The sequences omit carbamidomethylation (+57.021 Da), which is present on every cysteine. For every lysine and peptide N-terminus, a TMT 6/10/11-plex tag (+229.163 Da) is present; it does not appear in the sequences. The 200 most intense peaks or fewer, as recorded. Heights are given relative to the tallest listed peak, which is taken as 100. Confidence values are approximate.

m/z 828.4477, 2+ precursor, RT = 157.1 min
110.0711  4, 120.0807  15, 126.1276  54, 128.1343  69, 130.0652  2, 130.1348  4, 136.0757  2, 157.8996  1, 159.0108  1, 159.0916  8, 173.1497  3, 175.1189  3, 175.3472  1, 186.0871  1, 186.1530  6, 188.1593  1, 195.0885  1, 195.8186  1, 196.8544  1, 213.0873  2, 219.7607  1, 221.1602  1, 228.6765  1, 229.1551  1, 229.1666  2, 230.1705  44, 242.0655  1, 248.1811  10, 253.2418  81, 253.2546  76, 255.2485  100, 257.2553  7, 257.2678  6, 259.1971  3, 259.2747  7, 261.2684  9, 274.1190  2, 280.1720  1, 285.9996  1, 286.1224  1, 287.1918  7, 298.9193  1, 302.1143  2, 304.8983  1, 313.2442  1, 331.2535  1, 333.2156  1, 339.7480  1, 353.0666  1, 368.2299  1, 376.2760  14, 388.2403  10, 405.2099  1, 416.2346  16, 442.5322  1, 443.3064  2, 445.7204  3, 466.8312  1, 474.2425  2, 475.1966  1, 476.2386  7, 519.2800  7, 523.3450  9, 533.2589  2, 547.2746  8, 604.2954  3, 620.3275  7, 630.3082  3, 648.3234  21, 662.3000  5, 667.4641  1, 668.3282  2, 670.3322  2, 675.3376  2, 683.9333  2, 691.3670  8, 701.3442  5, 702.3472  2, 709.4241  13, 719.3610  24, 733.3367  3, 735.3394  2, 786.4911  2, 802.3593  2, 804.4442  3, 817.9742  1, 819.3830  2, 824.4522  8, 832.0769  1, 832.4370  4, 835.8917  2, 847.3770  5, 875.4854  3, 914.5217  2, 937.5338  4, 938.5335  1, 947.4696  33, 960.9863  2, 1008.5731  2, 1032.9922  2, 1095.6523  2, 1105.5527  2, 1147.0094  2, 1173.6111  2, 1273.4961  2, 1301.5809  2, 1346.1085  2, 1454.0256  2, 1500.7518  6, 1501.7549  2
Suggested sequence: GEMTAIDWFK
Match confidence: 99%
Other possibilities: nothing close
Chemical formula: C71[13C]8H120N14[15N]2O20S
Precursor error: +0.8 ppm
Matched intensity: 48%
Cleavages seen: 9 of 9
Neutral mass: 1654.881 Da
Residues whose order the peaks leave open: none
Labelled peaks: 120.0807 [imm F], 126.1276 [tag reporter], 128.1343 [tag reporter], 130.1348 [tag reporter], 159.0916 [imm W], 230.1705 [intact tag], 259.1971 [a1], 287.1918 [b1], 376.2760 [y1], 388.2403 [a2], 416.2346 [b2], 519.2800 [a3], 523.3450 [y2], 547.2746 [b3], 620.3275 [a4], 630.3082 [b4-18], 648.3234 [b4], 691.3670 [a5], 701.3442 [b5-18], 702.3472 [b5-18 iso1], 709.4241 [y3], 719.3610 [b5], 804.4442 [a6], 824.4522 [y4], 832.4370 [b6], 937.5338 [y5], 938.5335 [y5 iso1], 947.4696 [b7], 1008.5731 [y6]

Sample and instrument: The sample originates from Mytilus galloprovincialis. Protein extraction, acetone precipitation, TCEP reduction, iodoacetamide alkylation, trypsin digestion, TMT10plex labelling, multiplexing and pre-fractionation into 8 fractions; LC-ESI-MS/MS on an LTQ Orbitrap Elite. Conditions of this sample: material: oocytes; multiplexed conditions: seawater control, DMSO 1.5 M, ethylene glycol 1.5 M, each cryoprotectant with flash freezing or monitored slow freezing; fraction: 6. The proteins had been digested by trypsin. Instrument: LTQ Orbitrap Elite.